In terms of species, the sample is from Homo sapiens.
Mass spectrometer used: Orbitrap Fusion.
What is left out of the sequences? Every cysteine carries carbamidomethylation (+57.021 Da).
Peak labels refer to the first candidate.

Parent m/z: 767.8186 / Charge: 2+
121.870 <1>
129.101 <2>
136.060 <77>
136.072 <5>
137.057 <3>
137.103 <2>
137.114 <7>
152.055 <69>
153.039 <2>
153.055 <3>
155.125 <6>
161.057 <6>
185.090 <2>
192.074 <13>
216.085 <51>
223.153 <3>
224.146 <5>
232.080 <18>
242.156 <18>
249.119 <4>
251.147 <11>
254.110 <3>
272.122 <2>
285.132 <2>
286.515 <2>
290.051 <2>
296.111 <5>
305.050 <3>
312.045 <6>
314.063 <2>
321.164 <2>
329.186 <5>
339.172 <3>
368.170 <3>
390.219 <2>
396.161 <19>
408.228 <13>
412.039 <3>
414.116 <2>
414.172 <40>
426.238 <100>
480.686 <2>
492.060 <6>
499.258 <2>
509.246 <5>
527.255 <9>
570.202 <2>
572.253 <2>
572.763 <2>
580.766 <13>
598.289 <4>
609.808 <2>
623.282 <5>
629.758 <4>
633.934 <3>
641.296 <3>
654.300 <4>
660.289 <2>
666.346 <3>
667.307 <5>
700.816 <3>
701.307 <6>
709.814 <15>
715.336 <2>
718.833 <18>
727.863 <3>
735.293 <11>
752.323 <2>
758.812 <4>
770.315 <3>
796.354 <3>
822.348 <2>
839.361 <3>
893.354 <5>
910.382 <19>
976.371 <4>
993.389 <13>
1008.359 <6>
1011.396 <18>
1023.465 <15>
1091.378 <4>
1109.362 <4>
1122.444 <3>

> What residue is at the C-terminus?
The residue is lysine (K).

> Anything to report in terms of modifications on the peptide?
Yes. Present: phosphorylation on S7 and a heavy SILAC label on K13.

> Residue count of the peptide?
Length: 13 residues.

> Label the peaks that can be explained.
155.125 [y1 +K[Label:13C(6)15N(2)]], 242.156 [y2 +S], 329.186 [y3 +S], 426.238 [y4 +P], 598.289 [y6 +GD], 1008.359 [y9 +NES[Phospho]], 629.758 [y11(2+) +HL], 414.172 [b3 +EFH], 527.255 [b4 +L], 641.296 [b5 +N], 137.114 [y1-H2O], 224.146 [y2-H2O], 408.228 [y4-H2O], 667.307 [y7-H3PO4], 910.382 [y9-H3PO4], 1023.465 [y10-H3PO4], 580.766 [y11-H3PO4(2+)], 654.300 [y12-H3PO4(2+)], 396.161 [b3-H2O], 509.246 [b4-H2O], 623.282 [b5-H2O], 752.323 [b6-H2O], 839.361 [b7-H3PO4], 1011.396 [b9-H3PO4], 1091.378 [b9-H2O], 249.119 [a2], 499.258 [a4], 185.090 [internal PS], 223.153 [internal HL-CO], 251.147 [internal HL], 254.110 [internal PSS-H2O], 272.122 [internal PSS], 285.132 [internal FH]

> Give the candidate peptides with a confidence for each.
EFHLNES[Phospho]GDPSSK[Label:13C(6)15N(2)]
ID confidence: 0.99

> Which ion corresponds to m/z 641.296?
m/z 641.296 = b5; the first 5 residues (EFHLN), charge 1+.

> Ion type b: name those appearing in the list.
b3, b4 and b5.